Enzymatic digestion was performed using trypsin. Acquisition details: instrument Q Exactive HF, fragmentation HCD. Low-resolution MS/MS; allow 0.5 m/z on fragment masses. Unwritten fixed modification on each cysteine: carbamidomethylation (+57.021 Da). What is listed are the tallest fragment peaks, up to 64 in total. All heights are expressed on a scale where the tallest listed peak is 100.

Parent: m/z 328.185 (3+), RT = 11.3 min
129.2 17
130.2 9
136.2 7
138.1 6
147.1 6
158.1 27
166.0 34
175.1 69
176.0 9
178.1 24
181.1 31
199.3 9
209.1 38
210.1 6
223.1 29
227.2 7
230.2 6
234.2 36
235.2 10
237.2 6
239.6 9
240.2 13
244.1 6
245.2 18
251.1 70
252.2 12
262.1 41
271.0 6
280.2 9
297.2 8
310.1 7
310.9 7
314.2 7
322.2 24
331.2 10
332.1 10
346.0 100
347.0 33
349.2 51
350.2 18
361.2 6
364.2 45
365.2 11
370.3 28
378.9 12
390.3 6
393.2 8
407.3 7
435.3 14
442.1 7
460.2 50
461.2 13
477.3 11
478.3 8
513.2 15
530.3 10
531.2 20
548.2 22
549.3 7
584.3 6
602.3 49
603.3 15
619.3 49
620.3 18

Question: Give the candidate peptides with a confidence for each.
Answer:
#1 LLHAAQSSR (prob. 0.99)

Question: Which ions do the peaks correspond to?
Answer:
y1 175.1
y3 349.2
y6 619.3
b3 364.2
y2 262.1
b2-H2O or b4-H2O 2+ 209.1
y1-NH3 158.1
prec-H2O 3+ 322.2
y5 548.2
y5-NH3 531.2
y6 isotope 620.3
y8 2+ or b4 435.3
y7 2+ 378.9
b3 isotope 365.2
y4 477.3
y4 2+ 239.6
b2 227.2
y6 2+ 310.1
y5 isotope 549.3
b7 2+ 361.2
y2-H2O 244.1

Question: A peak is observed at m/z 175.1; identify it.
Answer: For m/z 175.1, the assignment is y1: the last residue (R), charge 1+.

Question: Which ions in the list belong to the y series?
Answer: y1, y2, y3, y4, y5, y6 and y7.